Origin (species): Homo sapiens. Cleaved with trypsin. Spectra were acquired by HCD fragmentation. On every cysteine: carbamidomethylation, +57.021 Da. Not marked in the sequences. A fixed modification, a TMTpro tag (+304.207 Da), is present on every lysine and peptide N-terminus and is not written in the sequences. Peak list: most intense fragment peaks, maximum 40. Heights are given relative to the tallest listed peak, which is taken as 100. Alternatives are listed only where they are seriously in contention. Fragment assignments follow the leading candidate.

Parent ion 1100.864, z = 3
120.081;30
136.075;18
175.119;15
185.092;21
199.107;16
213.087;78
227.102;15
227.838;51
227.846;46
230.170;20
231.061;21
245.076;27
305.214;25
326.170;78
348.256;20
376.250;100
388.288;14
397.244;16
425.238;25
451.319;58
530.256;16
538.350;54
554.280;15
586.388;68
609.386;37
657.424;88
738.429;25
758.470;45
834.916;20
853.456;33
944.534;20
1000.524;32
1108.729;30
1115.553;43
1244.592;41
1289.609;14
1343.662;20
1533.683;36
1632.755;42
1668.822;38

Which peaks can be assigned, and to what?
y1 451.319
y2 538.350
y3 609.386
y4 738.429
y5 853.456
y6 1000.524
y7 1115.553
y8 1244.592
y9 1343.662
y12 1668.822
y12++ 834.916
b1 376.250
b3 586.388
b4 657.424
b5 758.470
b7 944.534
b10 1289.609
b12 1533.683
b13 1632.755
a1 348.256
PD-CO internal 185.092
PD internal 213.087
DD internal 231.061
ED internal 245.076
EVP internal 326.170
VPDL internal 425.238
PDLVE internal 554.280
immonium F 120.081
tag ion 305.214

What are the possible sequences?
APLATGEDDDDEVPDLVEN[Deamidated]FDEASK, very high, 99%

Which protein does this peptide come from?
Transcription factor BTF3 (BTF3, P20290), residues 178 to 202.

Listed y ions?
y1, y2, y3, y4, y5, y6, y7, y8, y9 and y12.

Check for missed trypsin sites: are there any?
Missed sites: 0.

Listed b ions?
b1, b3, b4, b5, b7, b10, b12 and b13.